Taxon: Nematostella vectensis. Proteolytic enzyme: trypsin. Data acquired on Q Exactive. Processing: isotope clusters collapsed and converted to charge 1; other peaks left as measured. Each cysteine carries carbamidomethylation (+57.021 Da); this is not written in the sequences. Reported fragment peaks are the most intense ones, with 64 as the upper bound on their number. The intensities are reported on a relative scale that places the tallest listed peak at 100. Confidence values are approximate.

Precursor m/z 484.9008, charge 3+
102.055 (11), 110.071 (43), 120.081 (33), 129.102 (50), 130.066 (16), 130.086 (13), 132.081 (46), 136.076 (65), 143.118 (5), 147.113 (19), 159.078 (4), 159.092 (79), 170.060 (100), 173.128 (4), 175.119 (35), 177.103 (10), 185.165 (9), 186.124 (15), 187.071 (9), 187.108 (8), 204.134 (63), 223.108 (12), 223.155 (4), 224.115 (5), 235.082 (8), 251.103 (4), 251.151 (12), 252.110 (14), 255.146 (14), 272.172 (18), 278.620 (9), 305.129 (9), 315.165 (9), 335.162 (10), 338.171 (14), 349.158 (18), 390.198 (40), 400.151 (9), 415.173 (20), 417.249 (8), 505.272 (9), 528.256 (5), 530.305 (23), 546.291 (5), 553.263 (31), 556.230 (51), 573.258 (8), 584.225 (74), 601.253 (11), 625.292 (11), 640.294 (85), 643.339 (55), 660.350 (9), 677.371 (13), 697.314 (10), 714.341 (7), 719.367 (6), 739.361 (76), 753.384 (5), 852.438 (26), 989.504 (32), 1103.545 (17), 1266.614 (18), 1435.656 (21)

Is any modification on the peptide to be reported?
None to report.

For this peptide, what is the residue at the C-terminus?
Lysine (K)

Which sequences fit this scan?
WYNHIVSYGEGK
Confidence: 99%

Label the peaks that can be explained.
102.055 is E immonium | 110.071 is H immonium | 129.102 is y1-H2O | 130.086 is y1-NH3 | 136.076 is Y immonium | 147.113 is y1 | 159.078 is GE-CO internal | 159.092 is W immonium | 186.124 is y2-H2O | 187.071 is GE internal | 187.108 is y2-NH3 | 204.134 is y2 | 223.108 is SY-CO internal | 223.155 is HI-CO internal | 224.115 is NH-CO internal | 251.103 is SY internal | 251.151 is HI internal | 252.110 is NH internal | 315.165 is y3-H2O | 349.158 is b5-NH3^2 | 390.198 is y4 | 415.173 is YNH internal | 528.256 is YNHI internal | 553.263 is y5 | 573.258 is a4 | 584.225 is b4-NH3 | 601.253 is b4 | 625.292 is b10^2 | 640.294 is y6 | 697.314 is b5-NH3 | 714.341 is b5 | 739.361 is y7 | 852.438 is y8 | 989.504 is y9 | 1103.545 is y10 | 1266.614 is y11

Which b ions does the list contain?
b4, b5 and b10.